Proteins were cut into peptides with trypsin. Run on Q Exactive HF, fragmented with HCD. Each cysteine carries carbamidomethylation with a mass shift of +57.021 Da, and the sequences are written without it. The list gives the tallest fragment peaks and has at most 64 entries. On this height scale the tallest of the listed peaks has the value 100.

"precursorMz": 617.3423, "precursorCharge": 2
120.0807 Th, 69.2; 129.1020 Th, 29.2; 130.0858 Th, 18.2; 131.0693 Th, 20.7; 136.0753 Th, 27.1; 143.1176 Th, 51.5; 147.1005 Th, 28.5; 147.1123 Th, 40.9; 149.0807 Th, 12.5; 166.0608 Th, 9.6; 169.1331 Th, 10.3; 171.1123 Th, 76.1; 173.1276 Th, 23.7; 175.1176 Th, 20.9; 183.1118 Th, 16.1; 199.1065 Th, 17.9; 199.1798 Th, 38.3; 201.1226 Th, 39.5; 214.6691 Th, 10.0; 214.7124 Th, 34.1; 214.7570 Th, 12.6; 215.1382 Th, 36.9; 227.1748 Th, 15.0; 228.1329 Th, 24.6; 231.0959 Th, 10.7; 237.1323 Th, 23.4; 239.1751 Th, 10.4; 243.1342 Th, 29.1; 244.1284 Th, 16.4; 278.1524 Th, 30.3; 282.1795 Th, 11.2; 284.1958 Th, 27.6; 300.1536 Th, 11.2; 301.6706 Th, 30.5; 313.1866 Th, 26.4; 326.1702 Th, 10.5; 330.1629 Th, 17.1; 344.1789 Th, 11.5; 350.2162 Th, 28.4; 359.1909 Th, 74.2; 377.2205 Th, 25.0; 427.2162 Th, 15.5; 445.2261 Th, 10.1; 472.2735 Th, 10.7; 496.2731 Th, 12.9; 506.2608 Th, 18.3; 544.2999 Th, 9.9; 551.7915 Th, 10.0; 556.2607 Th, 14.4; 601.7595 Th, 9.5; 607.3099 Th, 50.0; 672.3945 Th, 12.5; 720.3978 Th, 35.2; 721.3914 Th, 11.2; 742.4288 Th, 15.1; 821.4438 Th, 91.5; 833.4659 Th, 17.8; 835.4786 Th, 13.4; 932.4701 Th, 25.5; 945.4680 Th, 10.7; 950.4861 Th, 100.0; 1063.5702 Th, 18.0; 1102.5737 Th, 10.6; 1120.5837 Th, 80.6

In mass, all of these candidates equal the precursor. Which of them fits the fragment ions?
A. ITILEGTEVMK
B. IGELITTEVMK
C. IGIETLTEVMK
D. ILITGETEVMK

C.

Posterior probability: 0.99
Interpreted peaks:
y1-H2O	129.1020
y1-NH3	130.0858
a2	143.1176
y1	147.1123
b2	171.1123
int. TL	215.1382
int. ET	231.0959
int. IE	243.1342
y2	278.1524
b3	284.1958
int. GIE	300.1536
int. IET-H2O	326.1702
int. TEV	330.1629
int. IET	344.1789
y3	377.2205
int. ETLT	445.2261
b5-H2O	496.2731
y4	506.2608
y10-H2O++	551.7915
y5	607.3099
y6	720.3978
y7	821.4438
y8-H2O	932.4701
y8	950.4861
y9	1063.5702
y10-H2O	1102.5737
y10	1120.5837